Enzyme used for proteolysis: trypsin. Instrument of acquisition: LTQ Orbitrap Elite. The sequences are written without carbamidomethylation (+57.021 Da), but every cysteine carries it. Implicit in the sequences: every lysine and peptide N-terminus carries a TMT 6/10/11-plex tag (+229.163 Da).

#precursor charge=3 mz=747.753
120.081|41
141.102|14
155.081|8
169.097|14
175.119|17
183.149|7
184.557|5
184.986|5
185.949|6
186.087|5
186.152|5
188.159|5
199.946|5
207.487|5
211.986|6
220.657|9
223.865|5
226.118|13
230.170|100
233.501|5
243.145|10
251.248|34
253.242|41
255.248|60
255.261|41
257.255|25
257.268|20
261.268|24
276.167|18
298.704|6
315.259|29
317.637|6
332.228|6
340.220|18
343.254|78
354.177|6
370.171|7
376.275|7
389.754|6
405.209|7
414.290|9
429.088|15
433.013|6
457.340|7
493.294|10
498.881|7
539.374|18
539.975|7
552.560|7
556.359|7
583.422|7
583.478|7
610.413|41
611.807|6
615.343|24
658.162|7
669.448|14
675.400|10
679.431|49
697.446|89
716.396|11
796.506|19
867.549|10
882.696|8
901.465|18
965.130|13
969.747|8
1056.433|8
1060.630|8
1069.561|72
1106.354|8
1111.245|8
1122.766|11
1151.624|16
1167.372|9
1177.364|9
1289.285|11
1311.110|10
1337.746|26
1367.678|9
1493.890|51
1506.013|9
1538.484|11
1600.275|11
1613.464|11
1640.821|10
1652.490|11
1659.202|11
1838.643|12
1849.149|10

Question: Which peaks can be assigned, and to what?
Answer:
mz,ion
175.119,y1 +R
276.167,y2 +T
405.209,y3 +E
615.343,y5 +PL
716.396,y6 +T
901.465,y8 +GQ
1069.561,y10 +PA
343.254,b1 +L
539.374,b3 +PV
610.413,b4 +A
697.446,b5 +S
796.506,b6 +V
867.549,b7 +A
679.431,b5-18
315.259,a1
669.448,a5
226.118,PAG internal
354.177,PAGQ internal
120.081,Imm-F
230.170,intact tag

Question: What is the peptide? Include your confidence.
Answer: LPVASVATGFPAGQTPLETR
Posterior probability: 99%